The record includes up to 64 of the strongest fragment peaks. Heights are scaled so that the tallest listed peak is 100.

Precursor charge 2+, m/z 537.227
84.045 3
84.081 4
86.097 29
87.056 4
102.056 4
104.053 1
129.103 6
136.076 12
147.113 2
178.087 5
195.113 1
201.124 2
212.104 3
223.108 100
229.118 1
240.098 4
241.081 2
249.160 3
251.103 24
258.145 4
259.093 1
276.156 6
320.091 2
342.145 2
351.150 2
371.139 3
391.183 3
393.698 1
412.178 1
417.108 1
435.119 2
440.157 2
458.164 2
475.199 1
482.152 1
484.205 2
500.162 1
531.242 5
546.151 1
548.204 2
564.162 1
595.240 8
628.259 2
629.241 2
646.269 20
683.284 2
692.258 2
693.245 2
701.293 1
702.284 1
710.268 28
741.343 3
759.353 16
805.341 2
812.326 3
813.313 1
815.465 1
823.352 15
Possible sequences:
1. SYLN[Deamidated]GM[Oxidation]DEK (prob. 0.99)
Modified residues: deamidation on N4 and oxidation on M6
Molecular formula: C44H68N10O19S
Theoretical neutral mass: 1072.4383 Da
Explained intensity: 83%
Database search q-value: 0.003
Order not shown by the fragments: S1-Y2, G5-M6
Ion assignments: [(223.108, "a2"), (86.097, "imm L/I"), (710.268, "y6"), (251.103, "b2"), (646.269, "y6-CH4SO"), (759.353, "y7-CH4SO"), (823.352, "y7"), (136.076, "imm Y"), (595.240, "y5"), (129.103, "y1-H2O"), (276.156, "y2"), (531.242, "y5-CH4SO"), (102.056, "imm E"), (258.145, "y2-H2O"), (84.081, "imm K-NH3"), (84.045, "imm E-H2O"), (391.183, "y3"), (435.119, "internal N[Deamidated]GM[Oxidation]D"), (692.258, "y6-H2O"), (805.341, "y7-H2O"), (693.245, "y6-NH3"), (147.113, "y1"), (201.124, "internal LN[Deamidated]-CO"), (320.091, "internal N[Deamidated]GM[Oxidation]"), (104.053, "imm M"), (412.178, "y7 2+"), (229.118, "internal LN[Deamidated]")]

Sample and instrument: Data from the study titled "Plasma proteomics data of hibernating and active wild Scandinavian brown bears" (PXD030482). organism=Ursus arctos arctos. The sample: material: blood plasma (EDTA); extract: 50K MWCO filter permeate. Digestion enzyme: trypsin. Measured on Q Exactive HF (HCD).